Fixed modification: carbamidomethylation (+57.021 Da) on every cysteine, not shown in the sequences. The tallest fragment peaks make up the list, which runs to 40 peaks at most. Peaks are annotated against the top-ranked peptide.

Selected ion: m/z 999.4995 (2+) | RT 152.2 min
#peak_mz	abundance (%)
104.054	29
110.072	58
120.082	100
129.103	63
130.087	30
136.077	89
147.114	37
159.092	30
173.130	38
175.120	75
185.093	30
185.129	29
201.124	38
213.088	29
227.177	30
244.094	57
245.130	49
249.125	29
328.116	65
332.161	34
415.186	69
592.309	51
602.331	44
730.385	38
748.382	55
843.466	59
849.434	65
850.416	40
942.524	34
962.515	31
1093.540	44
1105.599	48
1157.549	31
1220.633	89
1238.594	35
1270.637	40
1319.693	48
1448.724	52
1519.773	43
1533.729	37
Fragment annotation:
  120.082 imm. F
  136.077 imm. Y
  175.120 y1
  185.129 AI internal
  244.094 NE internal
  249.125 b2
  332.161 b3-H2O
  602.331 y5
  730.385 y6
  843.466 y7
  942.524 y8
  1105.599 y9
  1220.633 y10
  1319.693 y11
  1448.724 y12
  1519.773 y13
Ranking:
1) FTTEAEVDYVIQAINER 99%
Chemical formula: C88H136N22O31; Precursor mass error: +5.1 ppm; Cleavages seen: 11 of 16; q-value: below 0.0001; Protein match: Cysteine desulfurase, mitochondrial (NFS1, P87185); Position in protein: 444-460; Species: Candida albicans

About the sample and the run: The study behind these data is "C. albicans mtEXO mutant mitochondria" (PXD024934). The sample was obtained from Candida albicans. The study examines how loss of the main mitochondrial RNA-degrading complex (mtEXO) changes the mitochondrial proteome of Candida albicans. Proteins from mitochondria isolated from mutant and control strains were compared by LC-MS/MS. Sample details: material: isolated mitochondria; extract: FASP trypsin digest. The peptides come from proteins digested with trypsin. Instrument = LTQ Orbitrap Elite; fragmentation = HCD.